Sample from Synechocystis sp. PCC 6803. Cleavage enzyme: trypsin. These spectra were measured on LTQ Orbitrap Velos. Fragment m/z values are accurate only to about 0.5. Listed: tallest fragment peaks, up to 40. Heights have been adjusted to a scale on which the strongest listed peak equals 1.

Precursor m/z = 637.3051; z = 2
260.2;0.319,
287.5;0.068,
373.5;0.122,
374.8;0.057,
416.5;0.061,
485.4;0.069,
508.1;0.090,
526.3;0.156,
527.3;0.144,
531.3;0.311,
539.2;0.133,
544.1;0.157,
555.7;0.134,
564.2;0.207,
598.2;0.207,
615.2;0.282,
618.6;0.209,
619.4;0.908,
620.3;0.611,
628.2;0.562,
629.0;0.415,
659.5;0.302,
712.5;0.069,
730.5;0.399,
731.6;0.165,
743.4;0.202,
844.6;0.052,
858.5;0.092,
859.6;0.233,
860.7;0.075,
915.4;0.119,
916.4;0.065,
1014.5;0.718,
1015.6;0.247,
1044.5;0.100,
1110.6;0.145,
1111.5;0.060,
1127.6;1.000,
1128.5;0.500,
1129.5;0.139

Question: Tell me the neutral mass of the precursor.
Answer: 1272.596 Da, from (m/z − 1.00728) × 2.

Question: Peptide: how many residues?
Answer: 12 residues long.

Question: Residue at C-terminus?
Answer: Q, that is, glutamine.

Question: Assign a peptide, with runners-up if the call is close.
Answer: GNDQEAKDGVLQ
P(correct): 99%

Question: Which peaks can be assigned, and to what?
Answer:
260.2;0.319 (y(2)),
287.5;0.068 (?),
373.5;0.122 (?),
374.8;0.057 (?),
416.5;0.061 (y(4)),
485.4;0.069 (y(9)-H2O++),
508.1;0.090 (?),
526.3;0.156 (b(5)-H2O),
527.3;0.144 (?),
531.3;0.311 (y(5)),
539.2;0.133 (?),
544.1;0.157 (b(5)),
555.7;0.134 (?),
564.2;0.207 (b(11)++),
598.2;0.207 (b(6)-NH3),
615.2;0.282 (b(6)),
618.6;0.209 (?),
619.4;0.908 (?),
620.3;0.611 (?),
628.2;0.562 (parent-H2O++),
629.0;0.415 (?),
659.5;0.302 (y(6)),
712.5;0.069 (y(7)-H2O),
730.5;0.399 (y(7)),
731.6;0.165 (y(7) isotope),
743.4;0.202 (b(7)),
844.6;0.052 (?),
858.5;0.092 (b(8)),
859.6;0.233 (y(8)),
860.7;0.075 (y(8) isotope),
915.4;0.119 (b(9)),
916.4;0.065 (b(9) isotope),
1014.5;0.718 (b(10)),
1015.6;0.247 (b(10) isotope),
1044.5;0.100 (?),
1110.6;0.145 (b(11)-NH3),
1111.5;0.060 (b(11)-NH3 isotope),
1127.6;1.000 (b(11)),
1128.5;0.500 (b(11) isotope),
1129.5;0.139 (?)

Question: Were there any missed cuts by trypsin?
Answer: No cut occurred after K7, so the count is 1.

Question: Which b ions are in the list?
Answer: b5, b6, b7, b8, b9, b10 and b11.

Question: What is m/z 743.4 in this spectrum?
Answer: You are looking at b(7) at m/z 743.4, which corresponds to the first 7 residues (GNDQEAK), charge 1+.

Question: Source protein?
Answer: NAD(P)H-quinone oxidoreductase chain 5 (ndhF, Q55429), residues 460 to 471.